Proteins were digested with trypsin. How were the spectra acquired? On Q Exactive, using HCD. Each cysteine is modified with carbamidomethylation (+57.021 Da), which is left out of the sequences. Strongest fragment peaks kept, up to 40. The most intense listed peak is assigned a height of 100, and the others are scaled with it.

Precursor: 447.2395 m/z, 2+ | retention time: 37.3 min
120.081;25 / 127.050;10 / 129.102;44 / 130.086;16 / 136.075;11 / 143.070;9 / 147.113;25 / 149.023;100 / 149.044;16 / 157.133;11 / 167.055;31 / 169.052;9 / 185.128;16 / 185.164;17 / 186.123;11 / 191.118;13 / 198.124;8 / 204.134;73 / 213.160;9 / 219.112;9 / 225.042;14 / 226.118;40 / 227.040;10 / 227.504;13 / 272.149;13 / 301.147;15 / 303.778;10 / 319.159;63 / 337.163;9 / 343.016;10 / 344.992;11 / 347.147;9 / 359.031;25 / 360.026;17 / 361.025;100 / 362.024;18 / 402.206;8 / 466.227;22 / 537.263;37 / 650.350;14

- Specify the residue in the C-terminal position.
  K (lysine).

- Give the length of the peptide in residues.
  It has 9 residues.

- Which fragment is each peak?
  147.113 is y1 +K; 204.134 is y2 +G; 319.159 is y3 +D; 466.227 is y4 +F; 537.263 is y5 +A; 650.350 is y6 +I; 129.102 is y1-H2O; 130.086 is y1-NH3; 186.123 is y2-H2O; 301.147 is y3-H2O; 127.050 is b2-H2O; 226.118 is b3-H2O; 120.081 is imm F

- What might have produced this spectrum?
    GSVIAFDGK | secure, 99%

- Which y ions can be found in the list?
  y1, y2, y3, y4, y5 and y6.

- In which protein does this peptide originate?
  Sodium/potassium-transporting ATPase subunit beta-1 (nrv1, Q24046), residues 105 to 113.

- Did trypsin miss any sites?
  No missed cleavages.